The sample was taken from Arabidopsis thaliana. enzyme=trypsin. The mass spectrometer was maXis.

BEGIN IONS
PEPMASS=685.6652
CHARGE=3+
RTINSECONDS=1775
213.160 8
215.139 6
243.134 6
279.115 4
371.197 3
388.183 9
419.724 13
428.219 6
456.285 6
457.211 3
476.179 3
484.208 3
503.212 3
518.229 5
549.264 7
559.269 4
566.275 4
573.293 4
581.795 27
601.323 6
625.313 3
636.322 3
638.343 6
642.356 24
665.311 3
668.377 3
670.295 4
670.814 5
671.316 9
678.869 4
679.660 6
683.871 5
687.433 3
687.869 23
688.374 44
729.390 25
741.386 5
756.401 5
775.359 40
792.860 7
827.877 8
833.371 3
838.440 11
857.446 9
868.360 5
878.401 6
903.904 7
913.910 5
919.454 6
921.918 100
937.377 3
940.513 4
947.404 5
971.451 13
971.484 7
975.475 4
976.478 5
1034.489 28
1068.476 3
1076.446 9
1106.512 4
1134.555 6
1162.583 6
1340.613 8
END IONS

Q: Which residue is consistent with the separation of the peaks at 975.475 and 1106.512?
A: The spacing of 131.037 matches methionine (M), whose residue mass is 131.040.

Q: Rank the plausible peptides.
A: {"IVSTAENPHMSIPETESGR": 0.99}

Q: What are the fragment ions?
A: 549.264 y(5)+; 775.359 y(7)+; 388.183 y(7)++; 975.475 y(9)+; 1106.512 y(10)+; 1340.613 y(12)+; 670.814 y(12)++; 827.877 y(15)++; 878.401 y(16)++; 921.918 y(17)++; 971.451 y(18)++; 213.160 b(2)+; 601.323 b(6)+; 679.660 parent-H2O+++; 566.275 PHMSI internal

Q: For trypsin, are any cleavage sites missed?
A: Missed cleavages: none.

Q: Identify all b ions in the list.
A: b2 and b6.

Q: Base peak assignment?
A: The peak at m/z 921.918 comes from y(17)++, that is, the last 17 residues (STAENPHMSIPETESGR), charge 2+.

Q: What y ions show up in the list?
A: y5, y7, y9, y10, y12, y15, y16, y17 and y18.